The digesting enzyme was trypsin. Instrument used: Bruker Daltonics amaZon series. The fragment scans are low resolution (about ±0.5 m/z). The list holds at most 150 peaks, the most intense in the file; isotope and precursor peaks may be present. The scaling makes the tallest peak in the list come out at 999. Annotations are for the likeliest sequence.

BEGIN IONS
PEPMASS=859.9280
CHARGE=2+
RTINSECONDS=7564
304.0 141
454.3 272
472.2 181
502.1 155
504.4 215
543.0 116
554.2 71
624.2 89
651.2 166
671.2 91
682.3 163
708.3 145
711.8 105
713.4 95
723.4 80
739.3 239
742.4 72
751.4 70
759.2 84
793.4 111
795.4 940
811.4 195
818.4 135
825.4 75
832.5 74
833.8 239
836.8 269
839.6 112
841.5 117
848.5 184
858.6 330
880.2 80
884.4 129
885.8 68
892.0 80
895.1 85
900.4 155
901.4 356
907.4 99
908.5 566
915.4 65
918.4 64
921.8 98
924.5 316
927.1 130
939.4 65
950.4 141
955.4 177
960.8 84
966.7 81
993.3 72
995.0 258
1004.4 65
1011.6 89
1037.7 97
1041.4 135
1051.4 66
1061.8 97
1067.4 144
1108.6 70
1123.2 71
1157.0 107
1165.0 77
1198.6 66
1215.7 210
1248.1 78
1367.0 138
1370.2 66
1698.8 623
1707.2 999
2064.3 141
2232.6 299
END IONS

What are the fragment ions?
  504.4 y4
  651.2 y5
  708.3 y6
  795.4 y7
  908.5 y8
  1037.7 y9
  624.2 y11^2+
  739.3 y13^2+
  472.2 b4
  682.3 b6
  811.4 b7
  924.5 b8
  1011.6 b9
  1215.7 b11
  454.3 b4-H2O
  793.4 b7-H2O
  907.4 b8-NH3
  1051.4 b10-NH3
  1198.6 b11-NH3

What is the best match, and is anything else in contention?
LEDNPIEISGFTVER
Confidence: 99%

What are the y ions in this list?
y4, y5, y6, y7, y8, y9, y11 and y13.

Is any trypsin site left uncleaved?
There are none.

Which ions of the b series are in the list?
b4, b6, b7, b8, b9 and b11.

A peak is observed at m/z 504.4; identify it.
m/z 504.4 is y4: the last 4 residues (TVER), charge 1+.